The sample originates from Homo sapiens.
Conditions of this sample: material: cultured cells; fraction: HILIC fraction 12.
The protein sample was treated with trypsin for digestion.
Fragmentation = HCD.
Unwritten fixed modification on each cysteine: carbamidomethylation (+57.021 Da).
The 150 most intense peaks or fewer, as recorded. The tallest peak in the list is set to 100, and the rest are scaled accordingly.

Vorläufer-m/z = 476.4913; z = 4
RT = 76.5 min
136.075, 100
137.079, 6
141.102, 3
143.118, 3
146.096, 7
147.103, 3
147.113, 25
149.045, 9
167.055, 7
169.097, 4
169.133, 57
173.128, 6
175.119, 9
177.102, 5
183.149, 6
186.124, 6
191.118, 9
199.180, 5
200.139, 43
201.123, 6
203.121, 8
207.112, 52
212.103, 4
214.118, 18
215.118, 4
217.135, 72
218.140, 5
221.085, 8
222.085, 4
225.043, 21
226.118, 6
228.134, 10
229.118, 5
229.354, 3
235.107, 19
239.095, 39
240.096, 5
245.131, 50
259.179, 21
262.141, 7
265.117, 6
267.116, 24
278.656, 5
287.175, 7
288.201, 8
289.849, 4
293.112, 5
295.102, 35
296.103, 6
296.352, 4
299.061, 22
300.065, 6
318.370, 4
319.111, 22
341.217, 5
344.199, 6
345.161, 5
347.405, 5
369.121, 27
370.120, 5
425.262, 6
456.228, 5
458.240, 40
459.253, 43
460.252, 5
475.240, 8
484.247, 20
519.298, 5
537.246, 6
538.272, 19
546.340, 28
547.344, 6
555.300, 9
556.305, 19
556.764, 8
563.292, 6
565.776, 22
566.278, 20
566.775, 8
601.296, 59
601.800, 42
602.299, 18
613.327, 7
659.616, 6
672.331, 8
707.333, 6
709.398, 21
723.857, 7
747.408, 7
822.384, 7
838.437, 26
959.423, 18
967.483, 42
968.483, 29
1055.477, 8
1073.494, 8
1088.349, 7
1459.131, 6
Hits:
#1 LMVNPFAYEEYRKDK | 99%
Modified residues: none | Molecular formula: C87H131N21O25S | Calculated mass: 1901.9346 Da | Precursor error: +0.8 ppm | Explained intensity: 54% | Bond coverage: 12 of 14 | Observed mass: 1901.936 Da
Interpreted peaks: imm Y 136.075, imm Y isotope 137.079, y1 147.113, internal VN-CO 186.124, internal AY-CO 207.112, internal NP 212.103, internal VN 214.118, internal VN isotope 215.118, a2 217.135, a2 isotope 218.140, internal AY 235.107, b2 245.131, y2 262.141, internal YE-CO 265.117, internal YE 293.112, b3 344.199, internal MVN 345.161, b4 458.240, y7++ 484.247, b5-NH3 538.272, y4 546.340, y4 isotope 547.344, b5 555.300, y8-H2O++ 556.764, internal YRKD 563.292, y8++ 565.776, y8++ isotope 566.278, y8++ 2nd isotope 566.775, y9++ 601.296, y9++ isotope 601.800, y9++ 2nd isotope 602.299, y5 709.398, y6 838.437, y7 967.483, y7 isotope 968.483